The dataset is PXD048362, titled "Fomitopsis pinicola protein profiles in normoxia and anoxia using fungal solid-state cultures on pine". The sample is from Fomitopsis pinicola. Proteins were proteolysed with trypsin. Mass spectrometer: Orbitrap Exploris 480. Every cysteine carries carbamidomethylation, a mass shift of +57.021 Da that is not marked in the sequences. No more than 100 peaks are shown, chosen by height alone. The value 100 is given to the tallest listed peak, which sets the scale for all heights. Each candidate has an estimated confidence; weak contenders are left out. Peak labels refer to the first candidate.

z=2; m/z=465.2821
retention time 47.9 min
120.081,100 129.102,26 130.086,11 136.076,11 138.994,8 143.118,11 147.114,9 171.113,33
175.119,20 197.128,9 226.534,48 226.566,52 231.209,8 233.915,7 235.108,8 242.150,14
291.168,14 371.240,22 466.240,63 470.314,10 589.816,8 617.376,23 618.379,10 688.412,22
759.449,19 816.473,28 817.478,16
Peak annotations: 175.119 (y1 +R); 371.240 (y3 +PV); 470.314 (y4 +V); 617.376 (y5 +F); 688.412 (y6 +A); 759.449 (y7 +A); 816.473 (y8 +G); 171.113 (b2 +LG); 242.150 (b3 +A); 143.118 (a2); 197.128 (int VP); 120.081 (imm(F)); 618.379 (y5 isotope); 817.478 (y8 isotope)
Putative peptide: LGAAFVPVR, 99%
Mods: none | Error: +0.2 ppm | Explained intensity: 55% | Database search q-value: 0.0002 | Residues whose order the peaks leave open: P7-V8